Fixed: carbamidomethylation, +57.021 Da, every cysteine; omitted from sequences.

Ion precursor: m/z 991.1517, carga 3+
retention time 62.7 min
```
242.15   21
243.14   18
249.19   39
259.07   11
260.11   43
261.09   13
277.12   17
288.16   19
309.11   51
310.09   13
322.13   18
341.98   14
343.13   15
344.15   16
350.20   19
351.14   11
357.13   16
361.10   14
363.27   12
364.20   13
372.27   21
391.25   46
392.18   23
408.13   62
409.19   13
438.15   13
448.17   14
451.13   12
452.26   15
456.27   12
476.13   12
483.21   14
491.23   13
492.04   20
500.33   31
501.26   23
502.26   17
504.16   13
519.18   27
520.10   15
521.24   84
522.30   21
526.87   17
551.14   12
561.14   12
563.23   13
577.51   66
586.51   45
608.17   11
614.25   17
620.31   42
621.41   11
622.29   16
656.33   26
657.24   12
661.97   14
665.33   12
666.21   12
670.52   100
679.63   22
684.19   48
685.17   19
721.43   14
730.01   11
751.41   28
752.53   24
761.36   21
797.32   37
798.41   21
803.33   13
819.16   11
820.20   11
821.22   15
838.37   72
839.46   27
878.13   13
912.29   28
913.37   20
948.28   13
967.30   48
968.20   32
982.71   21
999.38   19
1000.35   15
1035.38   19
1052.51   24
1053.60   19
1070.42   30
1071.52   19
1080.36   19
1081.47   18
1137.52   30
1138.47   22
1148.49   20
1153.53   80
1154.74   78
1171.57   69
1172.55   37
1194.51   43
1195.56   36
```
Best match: NGHVIYLDSATWYLSGGGLESMTQMIK
How sure: confident
Also possible: nothing close
Formula: C132H203N33O41S2; Precursor error: +2.6 ppm; Share of listed intensity explained: 52%; Source protein: Petrobactin-binding protein YclQ (yclQ, P94421); Species: Bacillus subtilis
Matched peaks: 242.15: y2-H2O, 260.11: y2, 309.11: b3, 391.25: y3, 408.13: b4, 409.19: b4 iso1, 500.33: b9^2+, 504.16: b5-NH3, 519.18: y4, 521.24: b5, 522.30: b5 iso1, 586.51: b11^2+, 620.31: y5, 621.41: y5 iso1, 656.33: a6, 684.19: b6, 685.17: b6 iso1, 751.41: y6, 797.32: b7, 798.41: b7 iso1, 838.37: y7, 839.46: y7 iso1, 912.29: b8, 913.37: b8 iso1, 967.30: y8, 968.20: y8 iso1, 999.38: b9, 1070.42: b10, 1071.52: b10 iso1, 1080.36: y9, 1137.52: y10, 1138.47: y10 iso1, 1153.53: b11-H2O, 1171.57: b11, 1172.55: b11 iso1, 1194.51: y11, 1195.56: y11 iso1

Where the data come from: Sample origin: Bacillus subtilis subsp. subtilis NCIB 3610 = ATCC 6051 = DSM 10. Conditions of this sample: strain: NCIB 3610; material: pellicle biofilm cells; time: 28 h. Digestion: trypsin. Peptide fragmentation: HCD. The fragment scans are low resolution (about ±0.5 m/z).